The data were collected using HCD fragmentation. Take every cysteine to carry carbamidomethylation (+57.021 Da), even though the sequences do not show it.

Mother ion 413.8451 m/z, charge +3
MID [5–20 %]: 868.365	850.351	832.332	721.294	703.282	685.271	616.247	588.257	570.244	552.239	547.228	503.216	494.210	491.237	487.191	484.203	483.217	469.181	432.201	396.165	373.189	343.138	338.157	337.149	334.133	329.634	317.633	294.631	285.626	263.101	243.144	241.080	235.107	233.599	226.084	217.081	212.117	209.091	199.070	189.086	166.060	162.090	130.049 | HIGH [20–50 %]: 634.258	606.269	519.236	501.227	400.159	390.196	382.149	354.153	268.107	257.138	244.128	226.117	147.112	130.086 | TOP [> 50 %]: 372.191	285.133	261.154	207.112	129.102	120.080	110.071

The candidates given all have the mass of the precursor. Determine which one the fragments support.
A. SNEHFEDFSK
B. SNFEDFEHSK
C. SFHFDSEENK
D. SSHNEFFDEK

Answer: C, SFHFDSEENK. Matched fragment ions of the b and y series: 1 for A, 1 for B, 11 for C and 1 for D.

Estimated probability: 99%
Matched peaks: 110.071 -> imm(H) | 120.080 -> imm(F) | 129.102 -> y1-H2O | 130.086 -> y1-NH3 | 147.112 -> y1 | 189.086 -> int. SE-CO | 199.070 -> int. SE-H2O | 207.112 -> a2 | 217.081 -> int. SE | 235.107 -> b2 | 243.144 -> y2-H2O | 244.128 -> y2-NH3 | 257.138 -> int. FH-CO | 261.154 -> y2 | 263.101 -> int. FD | 285.133 -> int. FH | 294.631 -> y5-H2O(2+) | 317.633 -> b5(2+) | 354.153 -> b3-H2O | 390.196 -> y3 | 400.159 -> int. HFD | 432.201 -> int. FHF | 487.191 -> int. HFDS | 491.237 -> a4 | 494.210 -> y8-H2O(2+) | 501.227 -> b4-H2O | 503.216 -> y8(2+) | 519.236 -> b4 | 547.228 -> int. FHFD | 588.257 -> y5-H2O | 606.269 -> y5 | 616.247 -> b5-H2O | 634.258 -> b5 | 703.282 -> b6-H2O | 721.294 -> b6 | 868.365 -> y7